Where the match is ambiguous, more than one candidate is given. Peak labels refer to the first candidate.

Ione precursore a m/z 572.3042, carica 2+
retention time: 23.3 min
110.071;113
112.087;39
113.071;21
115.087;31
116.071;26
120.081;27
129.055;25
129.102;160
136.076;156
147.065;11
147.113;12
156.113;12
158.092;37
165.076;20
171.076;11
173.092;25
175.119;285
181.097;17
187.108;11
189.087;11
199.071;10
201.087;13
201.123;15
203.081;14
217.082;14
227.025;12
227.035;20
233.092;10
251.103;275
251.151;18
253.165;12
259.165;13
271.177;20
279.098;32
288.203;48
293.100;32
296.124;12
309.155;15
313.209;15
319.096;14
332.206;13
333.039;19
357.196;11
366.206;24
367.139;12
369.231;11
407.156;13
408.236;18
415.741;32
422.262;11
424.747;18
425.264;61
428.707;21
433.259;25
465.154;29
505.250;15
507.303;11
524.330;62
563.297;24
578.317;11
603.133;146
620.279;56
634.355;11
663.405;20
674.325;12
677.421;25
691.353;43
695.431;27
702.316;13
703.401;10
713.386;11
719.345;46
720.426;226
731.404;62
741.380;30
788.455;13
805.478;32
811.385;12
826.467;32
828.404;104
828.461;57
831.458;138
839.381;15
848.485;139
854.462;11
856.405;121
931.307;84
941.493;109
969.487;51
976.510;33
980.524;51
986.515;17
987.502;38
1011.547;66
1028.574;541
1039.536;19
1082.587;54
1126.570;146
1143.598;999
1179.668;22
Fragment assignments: 175.119 (y1 +R), 288.203 (y2 +L), 425.264 (y3 +H), 524.330 (y4 +V), 369.231 (y6(2+) +GR), 433.259 (y7(2+) +Q), 1028.574 (y8 +Y), 279.098 (b2 +DY), 407.156 (b3 +Q), 620.279 (b5 +GR), 719.345 (b6 +V), 856.405 (b7 +H), 428.707 (b7(2+)), 969.487 (b8 +L), 158.092 (y1-17), 271.177 (y2-17), 408.236 (y3-17), 507.303 (y4-17), 663.405 (y5-17), 332.206 (y5-17(2+)), 720.426 (y6-17), 848.485 (y7-17), 424.747 (y7-17(2+)), 1011.547 (y8-17), 702.316 (b6-17), 839.381 (b7-17), 251.103 (a2), 691.353 (a6), 941.493 (a8), 563.297 (precursor-18(2+)), 1143.598 (precursor), 251.151 (internal HL), 505.250 (internal YQGR), 110.071 (imm. H), 112.087 (imm. R-17), 136.076 (imm. Y)
Assignment: DYQGRVHLR
How sure: very strong
Molecular formula: C49H78N18O14; Monoisotopic mass: 1142.5945 Da; Precursor mass error: -0.6 ppm; Explained intensity: 65%; Protein: Hyaluronan and proteoglycan link protein 3 (HAPLN3, Q96S86); Residues: 114-122; Measured neutral mass: 1142.594 Da; Order taken from the database: G4-R5

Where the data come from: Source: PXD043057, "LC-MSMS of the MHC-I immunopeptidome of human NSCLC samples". Species of origin: Homo sapiens. Experimental condition: material: lung tumor tissue; clinical group: non-small cell lung carcinoma; extract: MHC class I immunoprecipitation (W6/32), eluted peptides. A protease was not used on the sample before the peptides were measured. Tandem mass spectra were obtained on orbitrap.